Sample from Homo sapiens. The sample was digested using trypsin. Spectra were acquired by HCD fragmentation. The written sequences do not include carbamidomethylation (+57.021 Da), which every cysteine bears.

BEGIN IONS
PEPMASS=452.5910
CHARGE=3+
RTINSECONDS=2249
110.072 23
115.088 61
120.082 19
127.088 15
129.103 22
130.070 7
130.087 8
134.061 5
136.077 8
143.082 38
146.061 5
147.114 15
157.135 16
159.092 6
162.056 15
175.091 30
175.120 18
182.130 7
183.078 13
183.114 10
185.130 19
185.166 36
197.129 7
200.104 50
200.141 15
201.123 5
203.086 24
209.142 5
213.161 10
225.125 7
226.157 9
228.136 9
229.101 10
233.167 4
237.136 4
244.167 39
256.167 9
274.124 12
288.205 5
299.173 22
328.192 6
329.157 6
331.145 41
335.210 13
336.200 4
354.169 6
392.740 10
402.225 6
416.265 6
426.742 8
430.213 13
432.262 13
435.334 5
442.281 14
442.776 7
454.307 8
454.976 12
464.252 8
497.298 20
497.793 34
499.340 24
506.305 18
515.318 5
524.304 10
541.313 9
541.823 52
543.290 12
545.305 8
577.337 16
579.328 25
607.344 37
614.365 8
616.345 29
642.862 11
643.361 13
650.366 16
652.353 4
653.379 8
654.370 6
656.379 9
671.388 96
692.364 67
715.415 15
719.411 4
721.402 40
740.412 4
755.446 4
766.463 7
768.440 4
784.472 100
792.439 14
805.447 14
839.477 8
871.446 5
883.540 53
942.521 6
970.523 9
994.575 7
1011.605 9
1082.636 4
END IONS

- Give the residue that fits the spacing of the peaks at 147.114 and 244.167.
  The separation is 97.053, consistent with proline (P) at residue mass 97.053.

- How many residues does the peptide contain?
  A total of 13 residues.

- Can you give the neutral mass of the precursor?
  By the relation M = (m/z − 1.00728) × 3, M is 1354.751 Da.

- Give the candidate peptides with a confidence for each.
  1. AAMAQVIGDRVPK (prob. 99%)

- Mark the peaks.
  147.11 = y1 | 244.17 = y2 | 499.34 = y4 | 614.37 = y5 | 671.39 = y6 | 336.20 = y6^2 | 784.47 = y7 | 392.74 = y7^2 | 883.54 = y8 | 1011.61 = y9 | 506.31 = y9^2 | 1082.64 = y10 | 541.82 = y10^2 | 607.34 = y11^2 | 642.86 = y12^2 | 143.08 = b2 | 274.12 = b3 | 129.10 = y1-18 | 130.09 = y1-17 | 226.16 = y2-18 | 299.17 = y5-17^2 | 653.38 = y6-18 | 766.46 = y7-18 | 994.58 = y9-17 | 497.30 = y9-18^2 | 497.79 = y9-17^2 | 115.09 = a2 | 175.09 = internal AM-28 | 185.17 = internal VI-28 | 197.13 = internal VP | 200.10 = internal AQ | 200.14 = internal QV-28 | 203.09 = internal AM | 213.16 = internal VI | 228.14 = internal QV | 329.16 = internal GDR | 331.15 = internal MAQ | 430.21 = internal MAQV | 643.36 = y12^2 isotope

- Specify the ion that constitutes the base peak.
  At m/z 784.472: y7, corresponding to the last 7 residues (IGDRVPK), charge 1+.